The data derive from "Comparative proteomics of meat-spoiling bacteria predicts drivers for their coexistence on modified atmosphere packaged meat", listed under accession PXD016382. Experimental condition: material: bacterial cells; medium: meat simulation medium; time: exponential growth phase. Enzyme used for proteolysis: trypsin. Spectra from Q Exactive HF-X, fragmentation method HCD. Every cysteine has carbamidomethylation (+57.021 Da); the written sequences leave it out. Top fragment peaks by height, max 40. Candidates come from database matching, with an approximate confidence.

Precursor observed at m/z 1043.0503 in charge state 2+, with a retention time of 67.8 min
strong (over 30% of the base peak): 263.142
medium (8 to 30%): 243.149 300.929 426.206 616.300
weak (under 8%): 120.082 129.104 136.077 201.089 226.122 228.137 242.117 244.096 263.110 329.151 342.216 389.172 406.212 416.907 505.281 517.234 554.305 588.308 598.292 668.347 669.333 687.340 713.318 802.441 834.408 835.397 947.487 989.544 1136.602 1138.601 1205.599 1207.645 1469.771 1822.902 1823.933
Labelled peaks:
263.142  y2 +PF
426.206  y3 +Y
554.305  y4 +K
668.347  y5 +N
1138.601  y9
1469.771  y12 +AFL
389.172  b4
517.234  b5 +Q
616.300  b6 +V
687.340  b7 +A
834.408  b8 +F
947.487  b9 +L
1205.599  b11 +EE
242.117  b3-H2O
598.292  b6-H2O
669.333  b7-H2O
588.308  a6
201.089  internal-AE
228.137  internal-QV
243.149  internal-NK
329.151  internal-AEQ
342.216  internal-VNK
406.212  internal-NKY
505.281  internal-VNKY
120.082  immonium F
136.077  immonium Y
Best candidate: TSAEQVAFLEELVNKYPF
P(correct): 99%
Modifications: none; Monoisotopic mass: 2084.0466 Da; Error: +18.9 ppm; Explained intensity: 74%; Source protein: Enolase (eno, A0AAW9JYH5); Position in protein: 268-285; Taxon: Carnobacterium maltaromaticum; Precursor neutral mass: 2084.086 Da; Cleavage: one end was not made by the enzyme; Residues whose order the peaks leave open: T1-E4, L12-V13, P17-F18